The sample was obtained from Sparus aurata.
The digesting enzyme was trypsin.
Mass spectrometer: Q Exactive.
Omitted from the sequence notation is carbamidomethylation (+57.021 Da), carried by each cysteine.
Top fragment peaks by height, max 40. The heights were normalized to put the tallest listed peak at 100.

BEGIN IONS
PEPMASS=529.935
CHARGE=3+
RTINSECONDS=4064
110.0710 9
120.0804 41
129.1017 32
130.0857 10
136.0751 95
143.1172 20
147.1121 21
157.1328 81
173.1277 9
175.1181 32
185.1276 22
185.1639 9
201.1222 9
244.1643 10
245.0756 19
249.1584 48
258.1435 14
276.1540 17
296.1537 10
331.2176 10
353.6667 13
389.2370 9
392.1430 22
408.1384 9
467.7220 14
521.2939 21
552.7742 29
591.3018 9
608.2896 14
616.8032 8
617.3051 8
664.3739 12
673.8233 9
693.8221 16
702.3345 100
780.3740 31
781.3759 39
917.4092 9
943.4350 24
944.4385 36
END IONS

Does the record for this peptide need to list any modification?
No modifications to list.

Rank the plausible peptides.
  ALGNQGIIDDMERR - 99%

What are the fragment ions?
157.1328 → a2
175.1181 → y1
185.1276 → b2
296.1537 → y4^2
331.2176 → y2
353.6667 → y5^2
467.7220 → y7^2
552.7742 → y9^2
591.3018 → y4
608.2896 → y10-NH3^2
616.8032 → y10^2
617.3051 → y10^2+i
673.8233 → y11^2
693.8221 → y12-NH3^2
702.3345 → y12^2
917.4092 → y7-NH3